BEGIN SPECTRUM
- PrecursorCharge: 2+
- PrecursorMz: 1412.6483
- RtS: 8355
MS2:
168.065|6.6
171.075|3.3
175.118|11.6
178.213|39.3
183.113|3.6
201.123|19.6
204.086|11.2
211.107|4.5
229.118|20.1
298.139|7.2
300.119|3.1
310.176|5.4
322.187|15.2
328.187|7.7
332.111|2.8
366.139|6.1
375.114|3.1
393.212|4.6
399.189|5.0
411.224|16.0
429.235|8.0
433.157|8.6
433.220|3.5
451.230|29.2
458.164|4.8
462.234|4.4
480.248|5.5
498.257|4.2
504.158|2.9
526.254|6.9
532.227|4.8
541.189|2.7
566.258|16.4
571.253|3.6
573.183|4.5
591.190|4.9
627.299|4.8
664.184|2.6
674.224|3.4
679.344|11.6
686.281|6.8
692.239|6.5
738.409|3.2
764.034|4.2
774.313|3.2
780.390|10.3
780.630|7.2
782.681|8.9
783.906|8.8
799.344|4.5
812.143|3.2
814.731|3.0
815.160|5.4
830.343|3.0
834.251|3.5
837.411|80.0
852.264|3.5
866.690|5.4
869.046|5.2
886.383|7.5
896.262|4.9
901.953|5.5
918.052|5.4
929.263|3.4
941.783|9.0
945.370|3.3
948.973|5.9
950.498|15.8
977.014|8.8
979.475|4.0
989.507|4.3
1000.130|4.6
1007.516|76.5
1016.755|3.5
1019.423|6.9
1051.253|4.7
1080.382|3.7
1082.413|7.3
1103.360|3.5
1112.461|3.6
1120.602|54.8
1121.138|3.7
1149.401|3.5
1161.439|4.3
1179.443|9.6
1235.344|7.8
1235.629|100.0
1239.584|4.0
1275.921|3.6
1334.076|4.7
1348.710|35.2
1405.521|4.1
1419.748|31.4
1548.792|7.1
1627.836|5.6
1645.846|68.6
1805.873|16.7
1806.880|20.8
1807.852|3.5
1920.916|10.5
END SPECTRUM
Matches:
* EVVTSEDGSDC[Carbamidomethyl]PEAIDLGIGTLDEFR	0.99
Modified residues: carbamidomethylation on C11
Chemical formula: C118H186N30O48S
Calculated monoisotopic mass: 2823.2756 Da
Precursor mass error: +2.3 ppm
Share of listed intensity explained: 71%
Bonds covered: 20 of 25
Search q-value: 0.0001
Labelled peaks:
175.118,y1
201.123,a2
211.107,b2-H2O
229.118,b2
298.139,PEA internal
310.176,b3-H2O
322.187,y2
328.187,b3
332.111,SED internal
375.114,DGSD internal
411.224,b4-H2O
429.235,b4
433.157,TSED internal
433.220,y3-H2O
451.230,y3
498.257,b5-H2O
526.254,PEAID internal
566.258,y4
627.299,b6-H2O
679.344,y5
780.390,y6
799.344,b8-H2O
837.411,y7
886.383,b9-H2O
950.498,y8
989.507,y9-H2O
1007.516,y9
1019.423,b10
1120.602,y10
1161.439,b11-H2O
1179.443,b11
1235.629,y11
1348.710,y12
1419.748,y13
1548.792,y14
1627.836,y15-H2O
1645.846,y15
1805.873,y16
1806.880,y16 iso1
1920.916,y17

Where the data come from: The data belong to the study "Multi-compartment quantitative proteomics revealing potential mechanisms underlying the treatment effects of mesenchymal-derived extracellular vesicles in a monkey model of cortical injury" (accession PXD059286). This sample is of Macaca mulatta origin. The sample: material: depleted plasma; health: cortical injury of primary motor cortex; time: 14 days after injury (before second infusion). Digestion of the proteins employed trypsin. Instrument: Orbitrap Fusion Lumos; fragmentation: HCD.